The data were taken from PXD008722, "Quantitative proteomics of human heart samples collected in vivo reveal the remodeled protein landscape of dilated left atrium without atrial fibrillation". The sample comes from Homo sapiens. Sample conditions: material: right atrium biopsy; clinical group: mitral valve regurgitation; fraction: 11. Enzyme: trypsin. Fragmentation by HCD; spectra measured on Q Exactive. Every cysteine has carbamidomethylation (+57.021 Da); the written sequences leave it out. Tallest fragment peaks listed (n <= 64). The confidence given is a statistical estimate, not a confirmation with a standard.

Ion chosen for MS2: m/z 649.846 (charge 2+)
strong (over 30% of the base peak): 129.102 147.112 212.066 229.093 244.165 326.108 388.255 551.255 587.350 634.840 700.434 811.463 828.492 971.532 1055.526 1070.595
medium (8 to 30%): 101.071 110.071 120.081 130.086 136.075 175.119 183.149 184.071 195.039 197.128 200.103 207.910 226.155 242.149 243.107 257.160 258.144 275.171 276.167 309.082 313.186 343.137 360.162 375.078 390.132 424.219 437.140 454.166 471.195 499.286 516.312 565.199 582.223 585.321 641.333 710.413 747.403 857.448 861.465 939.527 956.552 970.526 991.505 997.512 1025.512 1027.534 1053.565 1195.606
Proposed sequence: NNNQQLAQLQK
Estimated confidence: near certain
Modifications: none; Calculated monoisotopic mass: 1297.6739 Da; Backbone bonds with an ion: 9 of 10; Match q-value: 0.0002; Protein: Nck-associated protein 1 (NCKAP1, Q9Y2A7); Taxon: Homo sapiens; Measured neutral mass: 1297.677 Da
Assignments:
m/z 147.112: y1
m/z 275.171: y2
m/z 388.255: y3
m/z 516.312: y4
m/z 587.350: y5
m/z 700.434: y6
m/z 828.492: y7
m/z 956.552: y8
m/z 1070.595: y9
m/z 229.093: b2
m/z 343.137: b3
m/z 471.195: b4
m/z 129.102: y1-H2O
m/z 130.086: y1-NH3
m/z 257.160: y2-H2O
m/z 258.144: y2-NH3
m/z 499.286: y4-NH3
m/z 811.463: y7-NH3
m/z 939.527: y8-NH3
m/z 1053.565: y9-NH3
m/z 212.066: b2-NH3
m/z 326.108: b3-NH3
m/z 454.166: b4-NH3
m/z 582.223: b5-NH3
m/z 641.333: parent-NH3²⁺
m/z 200.103: internal-AQ
m/z 242.149: internal-QL
m/z 243.107: internal-NQ
m/z 313.186: internal-QLA
m/z 101.071: immonium Q